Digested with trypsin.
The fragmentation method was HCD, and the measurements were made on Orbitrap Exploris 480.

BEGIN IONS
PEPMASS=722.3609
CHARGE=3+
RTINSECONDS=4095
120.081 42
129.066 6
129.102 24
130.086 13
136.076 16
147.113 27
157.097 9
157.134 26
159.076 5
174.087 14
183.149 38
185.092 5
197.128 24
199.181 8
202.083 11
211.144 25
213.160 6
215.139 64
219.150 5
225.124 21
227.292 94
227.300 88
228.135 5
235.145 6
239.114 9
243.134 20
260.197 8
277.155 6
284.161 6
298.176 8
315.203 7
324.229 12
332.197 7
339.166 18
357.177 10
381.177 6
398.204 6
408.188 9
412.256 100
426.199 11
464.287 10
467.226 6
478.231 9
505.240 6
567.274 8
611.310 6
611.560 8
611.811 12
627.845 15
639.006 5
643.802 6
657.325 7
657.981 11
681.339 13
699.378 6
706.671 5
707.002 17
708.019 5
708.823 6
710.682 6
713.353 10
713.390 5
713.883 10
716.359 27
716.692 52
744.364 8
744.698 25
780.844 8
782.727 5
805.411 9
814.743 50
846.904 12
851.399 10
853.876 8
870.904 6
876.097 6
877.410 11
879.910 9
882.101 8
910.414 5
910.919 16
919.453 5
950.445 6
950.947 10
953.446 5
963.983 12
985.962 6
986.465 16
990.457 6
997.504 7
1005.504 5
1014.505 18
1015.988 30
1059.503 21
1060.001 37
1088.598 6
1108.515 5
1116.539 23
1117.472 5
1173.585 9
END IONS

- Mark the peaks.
  147.113 = y1, 260.197 = y2, 464.287 = y4, 805.411 = y7, 919.453 = y8, 963.983 = y16^2, 1014.505 = y17^2, 239.114 = b2, 467.226 = b4, 567.274 = b9^2, 851.399 = b14^2, 879.910 = b15^2, 953.446 = b16^2, 129.102 = y1-H2O, 130.086 = y1-NH3, 1005.504 = y17-H2O^2, 870.904 = b15-H2O^2, 716.359 = precursor-H2O^3, 716.692 = precursor-NH3^3, 120.081 = imm F

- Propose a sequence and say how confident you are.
  HTDLDRFFTINPEDGFIK [0.99]
Likely interfering peptide: ELNSPILFAFSHLESSDGEAGRDPPAK (4+, m/z 721.86): 243.134 = b2, 315.203 = y3, 357.177 = b3, 412.256 = y4, 997.504 = y10